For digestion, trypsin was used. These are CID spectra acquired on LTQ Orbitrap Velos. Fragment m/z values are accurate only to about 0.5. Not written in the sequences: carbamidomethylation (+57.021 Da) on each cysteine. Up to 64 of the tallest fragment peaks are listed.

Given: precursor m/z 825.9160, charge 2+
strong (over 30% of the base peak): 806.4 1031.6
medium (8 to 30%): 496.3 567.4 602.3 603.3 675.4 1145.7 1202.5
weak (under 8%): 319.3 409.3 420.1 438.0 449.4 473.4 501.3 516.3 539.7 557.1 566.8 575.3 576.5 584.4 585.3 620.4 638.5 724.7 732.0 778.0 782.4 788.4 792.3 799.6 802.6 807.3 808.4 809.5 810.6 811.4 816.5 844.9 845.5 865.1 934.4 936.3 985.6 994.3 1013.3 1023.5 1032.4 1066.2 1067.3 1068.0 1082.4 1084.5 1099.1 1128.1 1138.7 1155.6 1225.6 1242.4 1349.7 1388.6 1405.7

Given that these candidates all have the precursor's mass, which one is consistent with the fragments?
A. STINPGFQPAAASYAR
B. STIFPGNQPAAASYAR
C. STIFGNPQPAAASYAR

Option C. b and y ions matched in the spectrum: 17 for A, 19 for B and 22 for C.

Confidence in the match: secure, 99%
Peak annotations: 409.3 y(3); 496.3 y(4); 567.4 y(5); 602.3 b(6)-H2O; 603.3 b(6)-NH3; 638.5 y(6); 675.4 y(13)++; 732.0 y(14)++; 788.4 y(8)-H2O; 806.4 y(8); 807.3 y(8) isotope; 845.5 b(8); 934.4 y(9); 985.6 a(10); 1031.6 y(10); 1032.4 y(10) isotope; 1084.5 b(11); 1138.7 b(12)-NH3; 1145.7 y(11); 1155.6 b(12); 1202.5 y(12); 1349.7 y(13); 1405.7 b(14)